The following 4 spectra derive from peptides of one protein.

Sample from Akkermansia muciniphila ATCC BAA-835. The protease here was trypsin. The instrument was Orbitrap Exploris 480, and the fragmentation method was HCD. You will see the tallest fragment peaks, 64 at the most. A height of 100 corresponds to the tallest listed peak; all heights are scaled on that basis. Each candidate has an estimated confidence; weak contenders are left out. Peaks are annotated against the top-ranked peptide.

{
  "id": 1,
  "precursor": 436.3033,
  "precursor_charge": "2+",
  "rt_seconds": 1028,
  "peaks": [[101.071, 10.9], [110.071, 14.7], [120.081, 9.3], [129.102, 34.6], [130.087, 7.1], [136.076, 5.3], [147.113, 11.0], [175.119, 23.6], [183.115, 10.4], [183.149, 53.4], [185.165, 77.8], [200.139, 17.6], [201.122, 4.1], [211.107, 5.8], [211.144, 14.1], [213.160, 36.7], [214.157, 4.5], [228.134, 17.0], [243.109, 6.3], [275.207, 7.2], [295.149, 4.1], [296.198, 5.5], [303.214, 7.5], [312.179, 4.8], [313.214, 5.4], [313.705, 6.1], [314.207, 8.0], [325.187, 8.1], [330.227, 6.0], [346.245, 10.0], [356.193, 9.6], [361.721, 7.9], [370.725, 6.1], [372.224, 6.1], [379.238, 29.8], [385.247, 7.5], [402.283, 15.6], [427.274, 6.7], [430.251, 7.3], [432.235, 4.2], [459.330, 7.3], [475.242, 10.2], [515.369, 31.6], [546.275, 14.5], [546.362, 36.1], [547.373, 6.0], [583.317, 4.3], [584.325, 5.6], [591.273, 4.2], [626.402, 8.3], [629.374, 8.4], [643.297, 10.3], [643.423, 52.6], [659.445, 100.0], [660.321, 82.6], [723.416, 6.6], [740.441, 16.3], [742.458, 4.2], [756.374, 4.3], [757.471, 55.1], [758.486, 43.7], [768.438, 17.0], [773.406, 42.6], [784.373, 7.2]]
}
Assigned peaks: 147.113 y1, 275.207 y2, 346.245 y3, 459.330 y4, 546.362 y5, 659.445 y6, 330.227 y6++, 213.160 b2, 129.102 y1-H2O, 130.087 y1-NH3, 185.165 a2, 296.198 internal ISI-H2O, 314.207 internal ISI, 385.247 internal ISIA
Ranked matches:
1. LVISIAKK 99%

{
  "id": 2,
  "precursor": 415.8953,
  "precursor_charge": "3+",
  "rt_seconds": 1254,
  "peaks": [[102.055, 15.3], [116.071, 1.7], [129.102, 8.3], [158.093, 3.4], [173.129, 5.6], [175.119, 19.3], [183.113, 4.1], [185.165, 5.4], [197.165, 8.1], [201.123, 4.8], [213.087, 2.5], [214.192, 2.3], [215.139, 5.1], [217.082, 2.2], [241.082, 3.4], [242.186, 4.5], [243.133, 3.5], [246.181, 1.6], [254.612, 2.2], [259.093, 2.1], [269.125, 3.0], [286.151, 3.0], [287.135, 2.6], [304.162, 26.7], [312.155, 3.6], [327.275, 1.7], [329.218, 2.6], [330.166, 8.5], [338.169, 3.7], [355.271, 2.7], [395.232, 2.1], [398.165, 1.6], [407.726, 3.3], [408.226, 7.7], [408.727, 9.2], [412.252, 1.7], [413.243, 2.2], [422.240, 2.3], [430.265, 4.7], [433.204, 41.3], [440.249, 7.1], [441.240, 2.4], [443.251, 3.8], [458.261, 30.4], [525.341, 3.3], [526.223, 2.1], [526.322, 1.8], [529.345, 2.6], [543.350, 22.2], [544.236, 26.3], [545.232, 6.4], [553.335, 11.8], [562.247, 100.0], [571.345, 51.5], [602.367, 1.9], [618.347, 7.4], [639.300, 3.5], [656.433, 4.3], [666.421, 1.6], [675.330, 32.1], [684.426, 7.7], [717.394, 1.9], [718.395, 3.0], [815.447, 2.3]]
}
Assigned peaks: 175.119 y1, 304.162 y2, 433.204 y3, 562.247 y4, 675.330 y5, 338.169 y5++, 242.186 b2, 329.218 b3, 458.261 b4, 571.345 b5, 684.426 b6, 158.093 y1-NH3, 286.151 y2-H2O, 287.135 y2-NH3, 544.236 y4-H2O, 440.249 b4-H2O, 553.335 b5-H2O, 666.421 b6-H2O, 214.192 a2, 430.265 a4, 543.350 a5, 656.433 a6, 173.129 internal LS-CO, 183.113 internal LS-H2O, 201.123 internal LS, 215.139 internal EI-CO, 217.082 internal SE, 241.082 internal EE-H2O, 243.133 internal EI, 259.093 internal EE, 312.155 internal LSE-H2O, 330.166 internal LSE, 443.251 internal LSEI, 102.055 E immonium
Ranked matches:
1. KLSEILEEER 99%

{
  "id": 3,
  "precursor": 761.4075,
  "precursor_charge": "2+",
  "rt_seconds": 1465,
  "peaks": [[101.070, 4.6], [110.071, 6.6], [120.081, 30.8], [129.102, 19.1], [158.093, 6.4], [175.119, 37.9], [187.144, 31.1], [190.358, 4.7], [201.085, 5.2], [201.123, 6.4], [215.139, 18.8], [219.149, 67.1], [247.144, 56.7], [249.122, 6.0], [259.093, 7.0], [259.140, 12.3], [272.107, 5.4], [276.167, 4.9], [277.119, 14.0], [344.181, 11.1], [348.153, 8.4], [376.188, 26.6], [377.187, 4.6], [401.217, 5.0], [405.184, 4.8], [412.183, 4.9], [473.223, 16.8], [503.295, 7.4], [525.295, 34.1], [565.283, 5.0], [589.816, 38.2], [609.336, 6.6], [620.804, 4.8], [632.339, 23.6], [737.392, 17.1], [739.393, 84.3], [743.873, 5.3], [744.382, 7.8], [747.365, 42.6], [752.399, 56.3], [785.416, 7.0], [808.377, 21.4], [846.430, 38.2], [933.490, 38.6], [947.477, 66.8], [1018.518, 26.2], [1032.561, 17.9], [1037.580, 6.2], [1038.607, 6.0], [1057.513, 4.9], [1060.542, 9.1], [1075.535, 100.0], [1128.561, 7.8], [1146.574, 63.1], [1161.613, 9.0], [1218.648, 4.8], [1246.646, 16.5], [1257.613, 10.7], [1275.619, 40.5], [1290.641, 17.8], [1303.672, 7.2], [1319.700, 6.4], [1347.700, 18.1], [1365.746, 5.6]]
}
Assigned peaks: 175.119 y1, 276.167 y2, 609.336 y5, 737.392 y6, 525.295 y9++, 589.816 y10++, 215.139 b2, 344.181 b3, 473.223 b4, 785.416 b7, 1060.542 b9, 1246.646 b11, 1347.700 b12, 158.093 y1-NH3, 259.140 y2-NH3, 933.490 y8-NH3, 1032.561 y9-NH3, 1161.613 y10-NH3, 1290.641 y11-NH3, 565.283 b10-H2O++, 187.144 a2, 1218.648 a11, 1319.700 a12, 752.399 precursor-H2O++, 101.070 Q immonium, 120.081 F immonium
Ranked matches:
1. TLEEVGRQFSVTR 99%
Likely co-fragmented peptide: VFEAGATVDENTLR, charge 2, m/z 761.38; its peaks: 247.144 b2, 376.188 b3, 503.295 y4, 632.339 y5, 747.365 y6, 846.430 y7, 947.477 y8, 1018.518 y9, 1075.535 y10, 1146.574 y11, 1275.619 y12

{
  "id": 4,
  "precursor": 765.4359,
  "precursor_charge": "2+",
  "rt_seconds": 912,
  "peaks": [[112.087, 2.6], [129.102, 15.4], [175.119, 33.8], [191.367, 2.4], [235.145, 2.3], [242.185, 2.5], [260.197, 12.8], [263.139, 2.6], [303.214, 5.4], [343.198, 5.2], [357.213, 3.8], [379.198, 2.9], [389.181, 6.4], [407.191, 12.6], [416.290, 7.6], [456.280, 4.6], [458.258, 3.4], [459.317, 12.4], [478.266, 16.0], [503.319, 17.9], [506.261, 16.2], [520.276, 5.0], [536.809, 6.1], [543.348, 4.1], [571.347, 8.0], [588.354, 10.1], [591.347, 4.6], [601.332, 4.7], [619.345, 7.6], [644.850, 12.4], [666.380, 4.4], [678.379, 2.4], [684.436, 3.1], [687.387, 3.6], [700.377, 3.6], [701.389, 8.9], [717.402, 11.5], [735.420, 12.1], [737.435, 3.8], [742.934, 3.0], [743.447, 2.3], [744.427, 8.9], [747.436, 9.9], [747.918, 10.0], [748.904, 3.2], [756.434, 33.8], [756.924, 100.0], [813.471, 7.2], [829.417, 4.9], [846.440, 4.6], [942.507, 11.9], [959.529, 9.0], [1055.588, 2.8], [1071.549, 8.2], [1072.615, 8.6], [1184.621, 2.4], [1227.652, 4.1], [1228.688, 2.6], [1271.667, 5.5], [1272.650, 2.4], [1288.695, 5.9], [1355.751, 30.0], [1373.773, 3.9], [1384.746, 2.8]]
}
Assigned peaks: 175.119 y1, 303.214 y2, 459.317 y3, 588.354 y4, 717.402 y5, 846.440 y6, 959.529 y7, 1072.615 y8, 536.809 y8++, 601.332 y9++, 1288.695 y10, 644.850 y10++, 701.389 y11++, 242.185 b2, 458.258 b4, 571.347 b5, 684.436 b6, 813.471 b7, 942.507 b8, 1071.549 b9, 1227.652 b10, 1355.751 b11, 678.379 b11++, 700.377 y5-NH3, 829.417 y6-NH3, 1055.588 y8-NH3, 1184.621 y9-NH3, 1271.667 y10-NH3, 1384.746 y11-NH3, 543.348 a5, 756.434 precursor-H2O++, 756.924 precursor-NH3++, 112.087 R-NH3 immonium
Ranked matches:
1. KLSEILEEERKR 99%

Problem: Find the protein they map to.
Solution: RNA polymerase sigma factor SigA (sigA, B2UM02).

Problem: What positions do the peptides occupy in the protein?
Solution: KLSEILEEER (131-140), KLSEILEEERKR (131-142), LVISIAKK (458-465), TLEEVGRQFSVTR (644-656).

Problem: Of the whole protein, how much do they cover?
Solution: Coverage 5% (33/688 residues).